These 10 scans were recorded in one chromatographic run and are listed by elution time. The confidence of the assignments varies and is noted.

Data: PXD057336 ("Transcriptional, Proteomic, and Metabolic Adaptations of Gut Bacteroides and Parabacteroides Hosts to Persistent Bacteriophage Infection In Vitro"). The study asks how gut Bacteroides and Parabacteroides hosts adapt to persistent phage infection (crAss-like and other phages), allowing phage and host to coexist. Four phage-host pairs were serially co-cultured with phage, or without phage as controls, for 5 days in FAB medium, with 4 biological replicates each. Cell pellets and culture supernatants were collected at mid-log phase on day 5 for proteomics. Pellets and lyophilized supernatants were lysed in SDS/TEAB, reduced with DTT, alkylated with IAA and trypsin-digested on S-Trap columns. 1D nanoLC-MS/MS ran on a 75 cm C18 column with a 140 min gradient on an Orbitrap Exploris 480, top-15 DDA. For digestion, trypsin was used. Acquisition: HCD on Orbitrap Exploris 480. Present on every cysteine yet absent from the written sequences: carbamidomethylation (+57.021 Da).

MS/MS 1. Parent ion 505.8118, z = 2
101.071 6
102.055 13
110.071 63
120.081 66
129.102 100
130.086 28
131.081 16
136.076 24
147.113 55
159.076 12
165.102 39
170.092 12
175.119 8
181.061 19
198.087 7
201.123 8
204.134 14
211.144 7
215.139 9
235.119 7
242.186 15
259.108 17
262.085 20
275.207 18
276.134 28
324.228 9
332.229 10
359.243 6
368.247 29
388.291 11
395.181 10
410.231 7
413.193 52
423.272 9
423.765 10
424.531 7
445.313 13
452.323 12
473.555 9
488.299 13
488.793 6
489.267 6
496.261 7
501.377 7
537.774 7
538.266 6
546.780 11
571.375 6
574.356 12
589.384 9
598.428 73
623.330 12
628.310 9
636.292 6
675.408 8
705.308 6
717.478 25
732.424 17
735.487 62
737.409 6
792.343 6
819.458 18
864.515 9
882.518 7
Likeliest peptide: FQHPILKK
Certainty: high, 99%
Elemental formula: C49H79N13O10
Theoretical neutral mass: 1009.6073 Da
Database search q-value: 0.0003
Interpreted peaks: 147.113 [y1 +K] | 275.207 [y2 +K] | 388.291 [y3 +L] | 501.377 [y4 +I] | 598.428 [y5 +P] | 735.487 [y6 +H] | 368.247 [y6 2+] | 276.134 [b2 +FQ] | 413.193 [b3 +H] | 623.330 [b5 +PI] | 864.515 [b7 +LK] | 129.102 [y1-H2O] | 130.086 [y1-NH3] | 423.765 [y7-NH3 2+] | 259.108 [b2-NH3] | 395.181 [b3-H2O] | 211.144 [int(PI)] | 235.119 [int(HP)] | 242.186 [int(LK)] | 324.228 [int(PIL)] | 452.323 [int(PILK)] | 101.071 [imm(Q)] | 110.071 [imm(H)] | 120.081 [imm(F)]

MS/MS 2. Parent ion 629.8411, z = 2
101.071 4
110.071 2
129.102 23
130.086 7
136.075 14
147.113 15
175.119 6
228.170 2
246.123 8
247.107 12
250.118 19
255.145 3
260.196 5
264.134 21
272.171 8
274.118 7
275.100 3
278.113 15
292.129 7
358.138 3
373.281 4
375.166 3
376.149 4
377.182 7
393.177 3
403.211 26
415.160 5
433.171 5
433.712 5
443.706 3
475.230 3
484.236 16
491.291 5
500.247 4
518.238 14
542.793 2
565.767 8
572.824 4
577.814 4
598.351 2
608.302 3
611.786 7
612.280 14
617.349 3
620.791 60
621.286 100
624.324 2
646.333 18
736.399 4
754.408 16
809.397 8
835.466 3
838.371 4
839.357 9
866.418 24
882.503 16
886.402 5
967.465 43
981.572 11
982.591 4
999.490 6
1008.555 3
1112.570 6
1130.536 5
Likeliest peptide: NYVKHEDLLK
Certainty: high, 99%
Elemental formula: C57H91N15O17
Theoretical neutral mass: 1257.6717 Da
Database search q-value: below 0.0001
Interpreted peaks: 147.113 [y1 +K] | 260.196 [y2 +L] | 373.281 [y3 +L] | 617.349 [y5 +ED] | 754.408 [y6 +H] | 882.503 [y7 +K] | 981.572 [y8 +V] | 491.291 [y8 2+] | 572.824 [y9 2+ +Y] | 278.113 [b2 +NY] | 377.182 [b3 +V] | 886.402 [b7] | 443.706 [b7 2+] | 999.490 [b8 +L] | 500.247 [b8 2+] | 1112.570 [b9 +L] | 129.102 [y1-H2O] | 130.086 [y1-NH3] | 736.399 [y6-H2O] | 624.324 [b5-H2O] | 250.118 [a2] | 110.071 [imm(H)] | 136.075 [imm(Y)]
Probable co-eluting peptide: QYTGYKDMPR/2 at m/z 629.80, with 175.119 [y1] | 272.171 [y2] | 292.129 [b2] | 393.177 [b3] | 403.211 [y3] | 518.238 [y4] | 646.333 [y5] | 809.397 [y6] | 866.418 [y7] | 967.465 [y8] | 1130.536 [y9]

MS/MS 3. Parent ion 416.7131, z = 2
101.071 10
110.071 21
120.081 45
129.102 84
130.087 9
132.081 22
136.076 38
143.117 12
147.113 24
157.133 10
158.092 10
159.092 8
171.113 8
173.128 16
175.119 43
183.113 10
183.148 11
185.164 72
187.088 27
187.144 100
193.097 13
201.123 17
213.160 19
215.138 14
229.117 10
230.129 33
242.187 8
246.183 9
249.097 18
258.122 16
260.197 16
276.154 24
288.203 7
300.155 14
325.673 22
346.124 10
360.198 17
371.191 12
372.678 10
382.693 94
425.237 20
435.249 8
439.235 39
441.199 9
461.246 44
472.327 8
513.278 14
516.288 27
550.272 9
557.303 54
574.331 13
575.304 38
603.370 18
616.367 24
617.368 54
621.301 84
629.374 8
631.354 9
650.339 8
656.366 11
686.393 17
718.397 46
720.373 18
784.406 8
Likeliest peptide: AWDALKE
Certainty: very low, 35%
Alternative assignments: LDAAWEK (very low, 5%)
More than one peptide fits the precursor and some of the fragments.
Interpreted peaks (first sequence): 276.154 [y2 +KE] | 575.304 [y5 +DAL] | 258.122 [b2 +AW] | 557.303 [y5-H2O] | 372.678 [y6-NH3 2+] | 230.129 [a2] | 159.092 [imm(W)]
Probable co-eluting peptide: RGAIDHNIPLITNAR/4 at m/z 415.99, with 175.119 [y1] | 360.198 [y3] | 461.246 [y4] | 513.278 [b5] | 574.331 [y5] | 650.339 [b6]

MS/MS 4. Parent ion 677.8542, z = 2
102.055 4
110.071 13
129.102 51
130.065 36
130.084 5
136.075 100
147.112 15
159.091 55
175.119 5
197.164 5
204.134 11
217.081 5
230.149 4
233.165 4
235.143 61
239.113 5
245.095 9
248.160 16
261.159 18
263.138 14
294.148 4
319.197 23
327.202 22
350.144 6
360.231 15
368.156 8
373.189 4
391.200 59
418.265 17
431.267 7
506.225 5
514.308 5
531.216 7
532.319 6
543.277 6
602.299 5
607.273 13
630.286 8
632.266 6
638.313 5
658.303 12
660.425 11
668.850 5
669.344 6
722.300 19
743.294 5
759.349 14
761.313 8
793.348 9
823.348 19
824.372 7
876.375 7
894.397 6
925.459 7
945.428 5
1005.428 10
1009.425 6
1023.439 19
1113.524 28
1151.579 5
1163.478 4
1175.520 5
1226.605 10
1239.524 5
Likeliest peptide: KIGMTSVFSAEGK
Certainty: fairly high, 90%
Elemental formula: C59H99N15O19S
Theoretical neutral mass: 1353.6962 Da
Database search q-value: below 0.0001
Interpreted peaks: 147.112 [y1 +K] | 204.134 [y2 +G] | 638.313 [y6] | 925.459 [y9 +TSV] | 1113.524 [y11 +GM] | 1226.605 [y12 +I] | 1151.579 [b11] | 129.102 [y1-H2O] | 130.084 [y1-NH3] | 668.850 [precursor-H2O 2+] | 669.344 [precursor-NH3 2+] | 102.055 [imm(E)]
Probable co-eluting peptide: YVETHYTEWTDTDPM[Oxidation]K/3 at m/z 677.96, with 263.138 [b2] | 294.148 [y2] | 391.200 [y3] | 506.225 [y4] | 607.273 [y5] | 630.286 [b5] | 722.300 [y6] | 793.348 [b6] | 823.348 [y7] | 894.397 [b7] | 1009.425 [y8] | 1023.439 [b8] | 1239.524 [y10]

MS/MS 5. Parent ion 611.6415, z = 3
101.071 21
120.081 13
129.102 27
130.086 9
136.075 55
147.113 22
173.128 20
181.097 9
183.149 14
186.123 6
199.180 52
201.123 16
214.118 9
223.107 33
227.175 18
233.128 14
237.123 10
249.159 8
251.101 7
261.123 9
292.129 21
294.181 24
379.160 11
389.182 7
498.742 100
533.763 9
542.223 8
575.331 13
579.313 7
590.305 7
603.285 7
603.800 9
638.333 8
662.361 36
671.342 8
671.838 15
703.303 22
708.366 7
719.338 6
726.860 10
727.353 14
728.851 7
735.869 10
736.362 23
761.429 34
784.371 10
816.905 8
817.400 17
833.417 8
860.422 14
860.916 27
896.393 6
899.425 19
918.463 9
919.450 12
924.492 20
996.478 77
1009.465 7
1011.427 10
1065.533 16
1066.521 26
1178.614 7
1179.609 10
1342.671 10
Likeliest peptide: ISYQYIFSDKNNNVK
Certainty: high, 99%
Elemental formula: C83H125N21O26
Theoretical neutral mass: 1831.9105 Da
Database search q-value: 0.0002
Interpreted peaks: 147.113 [y1 +K] | 918.463 [y8] | 1065.533 [y9 +F] | 1178.614 [y10 +I] | 671.342 [y11 2+ +Y] | 816.905 [y13 2+ +YQ] | 860.422 [y14 2+ +S] | 201.123 [b2 +IS] | 129.102 [y1-H2O] | 130.086 [y1-NH3] | 726.860 [y12-NH3 2+] | 173.128 [a2] | 101.071 [imm(Q)] | 120.081 [imm(F)] | 136.075 [imm(Y)] | 860.916 [y14 2+ isotope] | 1179.609 [y10 isotope]

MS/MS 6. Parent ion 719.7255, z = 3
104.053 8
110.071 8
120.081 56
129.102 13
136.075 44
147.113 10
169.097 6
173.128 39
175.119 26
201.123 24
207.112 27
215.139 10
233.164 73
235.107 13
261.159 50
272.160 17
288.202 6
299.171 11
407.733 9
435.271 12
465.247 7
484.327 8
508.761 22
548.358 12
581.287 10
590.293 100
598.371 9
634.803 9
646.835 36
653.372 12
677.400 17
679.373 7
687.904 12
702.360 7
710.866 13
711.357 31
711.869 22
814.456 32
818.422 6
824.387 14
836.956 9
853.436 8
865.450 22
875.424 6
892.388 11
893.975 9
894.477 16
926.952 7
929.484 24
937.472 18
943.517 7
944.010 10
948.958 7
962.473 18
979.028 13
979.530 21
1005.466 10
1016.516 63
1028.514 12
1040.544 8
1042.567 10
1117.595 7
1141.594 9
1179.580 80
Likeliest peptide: SLAVDAINQKNEYINPVIR
Certainty: fairly high, 90%
Elemental formula: C95H157N27O30
Theoretical neutral mass: 2156.1590 Da
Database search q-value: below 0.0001
Interpreted peaks: 175.119 [y1 +R] | 288.202 [y2 +I] | 484.327 [y4 +PV] | 598.371 [y5 +N] | 1117.595 [y9] | 893.975 [y15 2+] | 943.517 [y16 2+ +V] | 979.028 [y17 2+ +A] | 201.123 [b2 +SL] | 272.160 [b3 +A] | 173.128 [a2] | 136.075 [imm(Y)] | 894.477 [y15 2+ isotope] | 979.530 [y17 2+ isotope]
Probable co-eluting peptide: FLYSDHEIFLR/2 at m/z 720.37, with 261.159 [b2] | 435.271 [y3] | 548.358 [y4] | 677.400 [y5] | 814.456 [y6] | 892.388 [b7] | 929.484 [y7] | 1005.466 [b8] | 1016.516 [y8] | 1179.580 [y9]

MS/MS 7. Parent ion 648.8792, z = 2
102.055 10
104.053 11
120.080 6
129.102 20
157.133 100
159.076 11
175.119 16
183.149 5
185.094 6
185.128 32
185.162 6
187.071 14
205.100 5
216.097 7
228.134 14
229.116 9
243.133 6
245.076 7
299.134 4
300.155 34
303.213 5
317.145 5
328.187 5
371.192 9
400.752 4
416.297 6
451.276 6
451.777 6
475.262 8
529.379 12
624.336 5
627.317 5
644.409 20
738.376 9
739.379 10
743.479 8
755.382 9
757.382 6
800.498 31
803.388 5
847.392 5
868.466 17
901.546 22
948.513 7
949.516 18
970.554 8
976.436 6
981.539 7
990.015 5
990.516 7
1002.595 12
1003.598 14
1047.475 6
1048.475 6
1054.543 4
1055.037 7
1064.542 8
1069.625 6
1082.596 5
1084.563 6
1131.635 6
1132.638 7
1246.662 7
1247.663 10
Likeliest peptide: INVDSLLINPAK
Certainty: low, 60%
Interpreted peaks: 970.554 [y9] | 1069.625 [y10 +V] | 228.134 [b2 +IN] | 129.102 [y1-H2O] | 624.336 [b6-H2O] | 1132.638 [b11-H2O]
Probable co-eluting peptide: ALDALEGFKGDNIDETTGVDIIKR/4 at m/z 648.34, with 175.119 [y1] | 185.128 [b2] | 300.155 [b3] | 303.213 [y2] | 371.192 [b4] | 416.297 [y3] | 529.379 [y4] | 644.409 [y5] | 743.479 [y6] | 800.498 [y7] | 901.546 [y8] | 1002.595 [y9] | 1131.635 [y10] | 1246.662 [y11]

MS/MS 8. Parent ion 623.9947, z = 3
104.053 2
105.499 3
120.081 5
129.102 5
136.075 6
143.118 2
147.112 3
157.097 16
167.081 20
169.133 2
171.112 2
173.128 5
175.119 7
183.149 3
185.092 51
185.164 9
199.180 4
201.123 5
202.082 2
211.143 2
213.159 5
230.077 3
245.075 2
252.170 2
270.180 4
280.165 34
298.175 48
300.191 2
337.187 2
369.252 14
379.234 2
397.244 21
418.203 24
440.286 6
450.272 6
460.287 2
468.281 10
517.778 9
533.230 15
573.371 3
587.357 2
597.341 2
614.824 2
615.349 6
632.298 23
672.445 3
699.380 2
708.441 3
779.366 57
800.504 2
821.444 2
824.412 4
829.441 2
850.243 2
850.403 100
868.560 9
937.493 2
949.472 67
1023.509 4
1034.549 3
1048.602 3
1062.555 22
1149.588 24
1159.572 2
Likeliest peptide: NDFNTCHIPVVLLTAR
Certainty: fairly high, 90%
Elemental formula: C82H132N24O24S
Theoretical neutral mass: 1868.9567 Da
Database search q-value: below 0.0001
Interpreted peaks: 175.119 [y1 +R] | 460.287 [y4 +LTA] | 573.371 [y5 +L] | 672.445 [y6 +V] | 868.560 [y8 +PV] | 230.077 [b2 +ND] | 202.082 [a2] | 120.081 [imm(F)]

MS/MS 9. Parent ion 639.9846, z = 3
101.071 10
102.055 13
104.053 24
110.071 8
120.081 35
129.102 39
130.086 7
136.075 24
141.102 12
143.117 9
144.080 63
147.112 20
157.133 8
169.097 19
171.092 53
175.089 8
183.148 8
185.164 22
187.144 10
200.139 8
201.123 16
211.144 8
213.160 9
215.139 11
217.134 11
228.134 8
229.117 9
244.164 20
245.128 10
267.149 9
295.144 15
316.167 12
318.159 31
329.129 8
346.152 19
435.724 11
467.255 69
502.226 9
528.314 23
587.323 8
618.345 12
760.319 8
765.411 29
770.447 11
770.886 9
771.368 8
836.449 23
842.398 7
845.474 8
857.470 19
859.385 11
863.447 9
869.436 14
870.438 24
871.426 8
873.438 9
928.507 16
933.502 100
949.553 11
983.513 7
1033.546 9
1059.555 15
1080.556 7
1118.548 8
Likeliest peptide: ETANLCAVMASELGLNPK
Certainty: fairly high, 90%
Elemental formula: C80H136N22O28S2
Theoretical neutral mass: 1916.9336 Da
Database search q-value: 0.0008
Interpreted peaks: 147.112 [y1 +K] | 244.164 [y2 +P] | 528.314 [y5 +GLN] | 770.447 [y7 +EL] | 857.470 [y8 +S] | 928.507 [y9 +A] | 1059.555 [y10 +M] | 760.319 [b7] | 859.385 [b8 +V] | 129.102 [y1-H2O] | 130.086 [y1-NH3] | 171.092 [y3-NH3 2+] | 102.055 [a1] | 104.053 [imm(M)]

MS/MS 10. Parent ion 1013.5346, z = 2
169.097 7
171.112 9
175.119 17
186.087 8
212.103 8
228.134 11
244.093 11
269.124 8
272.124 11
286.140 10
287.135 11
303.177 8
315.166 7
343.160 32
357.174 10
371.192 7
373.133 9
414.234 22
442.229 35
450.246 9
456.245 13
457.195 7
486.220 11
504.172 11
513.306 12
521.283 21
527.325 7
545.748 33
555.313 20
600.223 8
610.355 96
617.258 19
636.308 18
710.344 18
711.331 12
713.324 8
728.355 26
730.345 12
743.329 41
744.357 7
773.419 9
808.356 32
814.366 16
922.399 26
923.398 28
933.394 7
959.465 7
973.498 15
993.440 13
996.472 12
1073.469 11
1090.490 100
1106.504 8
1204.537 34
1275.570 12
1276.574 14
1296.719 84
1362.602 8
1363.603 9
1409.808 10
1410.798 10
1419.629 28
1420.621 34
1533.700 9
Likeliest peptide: LNEEMLPLIEAYPPPATK
Certainty: high, 99%
Elemental formula: C93H148N20O28S
Theoretical neutral mass: 2025.0493 Da
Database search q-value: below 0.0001
Interpreted peaks: 513.306 [y5] | 610.355 [y6 +P] | 773.419 [y7 +Y] | 973.498 [y9 +EA] | 1296.719 [y12 +PLI] | 1409.808 [y13 +L] | 228.134 [b2 +LN] | 357.174 [b3 +E] | 486.220 [b4 +E] | 617.258 [b5 +M] | 730.345 [b6 +L] | 713.324 [b6-NH3] | 373.133 [int(NEE)] | 504.172 [int(NEEM)]
Probable co-eluting peptide: VADGVISTSEM[Oxidation]IGQTLGSANPANGDDAFQR/3 at m/z 1013.14, with 171.112 [b2] | 175.119 [y1] | 286.140 [b3] | 303.177 [y2] | 343.160 [b4] | 442.229 [b5] | 450.246 [y3] | 521.283 [y4] | 555.313 [b6] | 636.308 [y5] | 808.356 [y7] | 922.399 [y8] | 959.465 [b10] | 993.440 [y9] | 1090.490 [y10] | 1106.504 [b11] | 1204.537 [y11] | 1275.570 [y12] | 1362.602 [y13] | 1419.629 [y14]